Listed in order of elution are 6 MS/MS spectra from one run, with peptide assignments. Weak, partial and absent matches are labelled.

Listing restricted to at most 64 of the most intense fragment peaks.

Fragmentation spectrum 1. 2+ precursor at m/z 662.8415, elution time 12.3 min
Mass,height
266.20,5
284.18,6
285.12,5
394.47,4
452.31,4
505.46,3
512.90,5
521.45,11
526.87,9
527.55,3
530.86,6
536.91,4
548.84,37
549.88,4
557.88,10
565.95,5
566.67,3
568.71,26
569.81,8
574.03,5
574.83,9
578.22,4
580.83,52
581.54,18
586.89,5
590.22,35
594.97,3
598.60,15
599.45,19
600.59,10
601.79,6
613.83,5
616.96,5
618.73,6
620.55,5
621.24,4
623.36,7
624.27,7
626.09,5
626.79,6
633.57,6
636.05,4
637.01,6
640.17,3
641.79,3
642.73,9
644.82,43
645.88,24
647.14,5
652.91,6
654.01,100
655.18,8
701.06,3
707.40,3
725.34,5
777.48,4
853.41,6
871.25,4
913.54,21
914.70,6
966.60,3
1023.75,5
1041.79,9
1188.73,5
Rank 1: (cam)-HGGYKPTDKHK
Conf.: tentative, 50%
Lower-ranked matches: H(cam)GGYKPTDKHK - speculative, 20%
The peaks do not settle the modification site.
Peak identities (first sequence):
527.55,y4+
913.54,b8+
1041.79,b9+ +K
521.45,b9++
590.22,b10++ +H
394.47,y3-H2O+
1023.75,b9-H2O+
654.01,precursor-H2O++
914.70,b8+ isotope

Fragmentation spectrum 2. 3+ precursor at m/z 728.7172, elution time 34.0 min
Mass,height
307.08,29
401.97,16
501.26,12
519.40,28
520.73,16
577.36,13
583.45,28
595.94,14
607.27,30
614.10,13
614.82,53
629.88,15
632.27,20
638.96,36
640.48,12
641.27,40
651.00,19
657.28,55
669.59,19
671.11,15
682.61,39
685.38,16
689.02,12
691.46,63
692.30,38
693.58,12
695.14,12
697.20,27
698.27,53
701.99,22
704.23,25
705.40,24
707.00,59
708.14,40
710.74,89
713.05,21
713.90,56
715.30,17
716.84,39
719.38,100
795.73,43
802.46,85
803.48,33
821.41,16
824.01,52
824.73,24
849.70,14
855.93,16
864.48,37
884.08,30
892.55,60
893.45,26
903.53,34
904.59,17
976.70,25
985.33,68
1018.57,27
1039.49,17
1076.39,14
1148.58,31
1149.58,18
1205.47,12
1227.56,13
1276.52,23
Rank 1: TLGK(cm)HPVSC(cam)KDTPGFIVNR
Conf.: speculative, 25%
Lower-ranked matches: TLGKHPVSC(cam)K(cm)DTPGFIVNR - speculative, 10%
The peaks do not settle the modification site.
Peak identities (first sequence):
501.26,y4+
802.46,y7+ +PGF
401.97,y7++
903.53,y8+ +T
1018.57,y9+ +D
697.20,y12++ +SC(cam)K
795.73,y14++ +PV
985.33,y17++ +GK(cm)H
695.14,y18+++ +L
641.27,b11++
577.36,b5-H2O+
803.48,y7+ isotope
904.59,y8+ isotope

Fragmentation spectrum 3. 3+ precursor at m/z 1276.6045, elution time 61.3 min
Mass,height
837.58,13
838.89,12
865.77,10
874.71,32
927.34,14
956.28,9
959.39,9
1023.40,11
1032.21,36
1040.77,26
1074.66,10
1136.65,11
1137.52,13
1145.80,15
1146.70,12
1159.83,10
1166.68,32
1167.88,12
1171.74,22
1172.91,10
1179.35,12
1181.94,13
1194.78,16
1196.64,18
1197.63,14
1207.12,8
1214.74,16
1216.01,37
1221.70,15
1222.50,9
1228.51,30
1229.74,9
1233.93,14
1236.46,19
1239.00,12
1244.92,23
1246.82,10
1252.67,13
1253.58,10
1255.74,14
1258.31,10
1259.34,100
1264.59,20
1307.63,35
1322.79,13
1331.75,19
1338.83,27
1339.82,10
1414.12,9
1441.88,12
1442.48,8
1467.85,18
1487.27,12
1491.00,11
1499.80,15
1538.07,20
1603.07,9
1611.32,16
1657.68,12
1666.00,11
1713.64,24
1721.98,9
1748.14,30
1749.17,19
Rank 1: EWGYASHN(deam)GPDHWHELYPIAKGDNQSPIELHTK
Conf.: speculative, 35%
Lower-ranked matches: EWGYASHNGPDHWHELYPIAKGDN(deam)QSPIELHTK - speculative, 20%; EWGYASHNGPDHWHELYPIAKGDNQ(deam)SPIELHTK - speculative, 10%
The peaks do not settle the modification site.
Peak identities (first sequence):
837.58,y7+
1166.68,y10+ +NQS
1338.83,y12+ +GD
1538.07,y14+ +AK
1748.14,y16+ +PI
874.71,y16++
956.28,y17++ +Y
1145.80,y20++ +HEL
1239.00,y21++ +W
1307.63,y22++ +H
1441.88,y25++ +GPD
1611.32,y28++ +SHN(deam)
1181.94,b20++
1331.75,b23++ +KGD
1666.00,b29++
1032.21,b17-H2O++
1339.82,y12+ isotope
1749.17,y16+ isotope

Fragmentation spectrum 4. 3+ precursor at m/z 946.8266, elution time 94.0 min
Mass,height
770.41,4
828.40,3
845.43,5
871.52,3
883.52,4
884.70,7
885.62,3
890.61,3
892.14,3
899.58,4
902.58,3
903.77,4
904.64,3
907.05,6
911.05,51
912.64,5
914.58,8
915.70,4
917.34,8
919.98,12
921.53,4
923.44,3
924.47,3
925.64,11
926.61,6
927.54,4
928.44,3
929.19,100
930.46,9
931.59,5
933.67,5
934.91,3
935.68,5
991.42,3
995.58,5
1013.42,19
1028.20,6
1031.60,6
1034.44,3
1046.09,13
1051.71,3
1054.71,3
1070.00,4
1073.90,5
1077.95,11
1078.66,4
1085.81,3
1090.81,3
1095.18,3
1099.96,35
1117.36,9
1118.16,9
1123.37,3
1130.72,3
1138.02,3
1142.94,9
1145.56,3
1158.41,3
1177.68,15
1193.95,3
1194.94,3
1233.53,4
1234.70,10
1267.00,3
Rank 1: ALGKISEGEELTVSYIDFLHLSEER with an M+3 precursor
Conf.: speculative, 35%
Peak identities:
770.41,y6+
883.52,y7+ +L
1145.56,y9+ +DF
911.05,y15++
1013.42,y8-NH3+

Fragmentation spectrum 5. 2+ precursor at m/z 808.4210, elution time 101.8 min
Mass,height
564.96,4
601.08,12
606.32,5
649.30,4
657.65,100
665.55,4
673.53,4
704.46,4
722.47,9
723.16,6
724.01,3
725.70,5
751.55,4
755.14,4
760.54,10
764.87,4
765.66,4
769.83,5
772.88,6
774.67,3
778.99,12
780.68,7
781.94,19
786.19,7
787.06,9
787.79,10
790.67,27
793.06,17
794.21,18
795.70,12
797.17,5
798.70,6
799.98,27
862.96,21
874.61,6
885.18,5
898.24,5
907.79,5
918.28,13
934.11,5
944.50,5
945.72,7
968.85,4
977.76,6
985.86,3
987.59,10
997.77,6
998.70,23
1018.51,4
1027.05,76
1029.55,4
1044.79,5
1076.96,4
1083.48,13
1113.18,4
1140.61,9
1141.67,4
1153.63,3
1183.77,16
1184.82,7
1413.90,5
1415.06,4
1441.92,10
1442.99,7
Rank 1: unknown

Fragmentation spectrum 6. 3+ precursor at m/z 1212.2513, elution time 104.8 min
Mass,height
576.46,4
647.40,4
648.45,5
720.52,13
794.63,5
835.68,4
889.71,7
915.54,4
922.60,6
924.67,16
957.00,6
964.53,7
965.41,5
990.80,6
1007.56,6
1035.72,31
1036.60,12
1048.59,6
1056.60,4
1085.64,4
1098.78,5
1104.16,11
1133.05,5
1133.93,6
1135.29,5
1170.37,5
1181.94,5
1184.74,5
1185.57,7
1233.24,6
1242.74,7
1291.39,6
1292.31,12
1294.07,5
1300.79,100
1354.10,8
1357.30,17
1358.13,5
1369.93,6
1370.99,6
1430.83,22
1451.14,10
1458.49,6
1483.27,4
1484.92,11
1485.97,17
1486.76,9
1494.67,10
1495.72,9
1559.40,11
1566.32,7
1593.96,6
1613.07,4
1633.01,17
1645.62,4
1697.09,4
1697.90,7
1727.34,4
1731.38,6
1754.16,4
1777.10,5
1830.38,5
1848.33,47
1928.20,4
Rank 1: KIEFEQFLPMMQAISNN(deam)KDQGGYEDFVEGLR
Conf.: speculative, 25%
Lower-ranked matches: KIEFEQFLPMMQAISN(deam)NKDQGGYEDFVEGLR - speculative, 20%; KIEFEQFLPMMQ(deam)AISNNKDQGGYEDFVEGLR - speculative, 15%; KIEFEQFLPMMQAISNNKDQ(deam)GGYEDFVEGLR - speculative, 15%
The peaks do not settle the modification site.
Peak identities (first sequence):
720.52,y6+
835.68,y7+ +D
964.53,y8+ +E
1184.74,y10+ +GY
1369.93,y12+ +QG
1484.92,y13+ +D
1300.79,y23++
1357.30,y24++ +L
1430.83,y25++ +F
1494.67,y26++ +Q
1559.40,y27++ +E
1633.01,y28++ +F
1754.16,y30++ +IE
647.40,b5+
922.60,b7+ +QF
1035.72,b8+ +L
1593.96,b13+
1133.93,b19++
1458.49,b25++
1485.97,y26-H2O++
965.41,y8+ isotope
1036.60,b8+ isotope
1370.99,y12+ isotope

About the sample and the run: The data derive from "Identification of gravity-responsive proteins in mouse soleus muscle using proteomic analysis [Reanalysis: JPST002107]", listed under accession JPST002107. The sample under study is from Mus musculus. Enzyme: trypsin. MS2 spectra: CID, acquired on LTQ Orbitrap Elite. Low-resolution MS/MS; allow 0.5 m/z on fragment masses.